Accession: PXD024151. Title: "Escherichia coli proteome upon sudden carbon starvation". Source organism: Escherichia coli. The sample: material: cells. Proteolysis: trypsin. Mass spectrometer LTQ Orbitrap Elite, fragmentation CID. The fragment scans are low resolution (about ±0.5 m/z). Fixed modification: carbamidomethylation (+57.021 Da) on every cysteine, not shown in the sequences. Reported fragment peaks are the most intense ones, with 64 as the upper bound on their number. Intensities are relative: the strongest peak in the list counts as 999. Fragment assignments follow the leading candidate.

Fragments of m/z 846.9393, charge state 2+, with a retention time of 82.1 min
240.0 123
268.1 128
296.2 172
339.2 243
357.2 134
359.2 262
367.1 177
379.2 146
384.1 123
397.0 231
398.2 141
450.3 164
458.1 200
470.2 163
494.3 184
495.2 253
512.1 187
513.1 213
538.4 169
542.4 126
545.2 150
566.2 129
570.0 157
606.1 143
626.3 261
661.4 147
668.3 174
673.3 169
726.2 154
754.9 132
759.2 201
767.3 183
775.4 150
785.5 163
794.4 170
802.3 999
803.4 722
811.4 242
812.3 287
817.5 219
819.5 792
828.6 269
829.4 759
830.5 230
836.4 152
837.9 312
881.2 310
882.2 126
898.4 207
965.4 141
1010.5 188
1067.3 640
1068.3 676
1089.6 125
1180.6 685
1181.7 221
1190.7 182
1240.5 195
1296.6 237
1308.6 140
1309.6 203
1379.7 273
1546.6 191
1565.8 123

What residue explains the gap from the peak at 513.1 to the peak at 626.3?
The spacing of 113.2 matches leucine or isoleucine (L/I), whose residue mass is 113.1.

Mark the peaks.
y3 = 397.0, y4 = 512.1, y5 = 668.3, y6 = 767.3, y7 = 881.2, y8 = 1010.5, y9 = 1067.3, y10 = 1180.6, y11 = 1308.6, y12 = 1379.7, b5 = 513.1, b6 = 626.3, b8 = 812.3, b12 = 1296.6, b14 = 1546.6, y3-H2O = 379.2, b3-H2O = 296.2, b4-H2O = 367.1, b5-H2O = 495.2, b8-H2O = 794.4, a4 = 357.2, prec-H2O(2+) = 837.9, y7 M+1 = 882.2

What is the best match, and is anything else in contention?
ELAAQIGENVRDYSK
Match confidence: 99%
Not ruled out: none in contention

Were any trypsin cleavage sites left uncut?
Yes, 1; the enzyme did not cut after R11.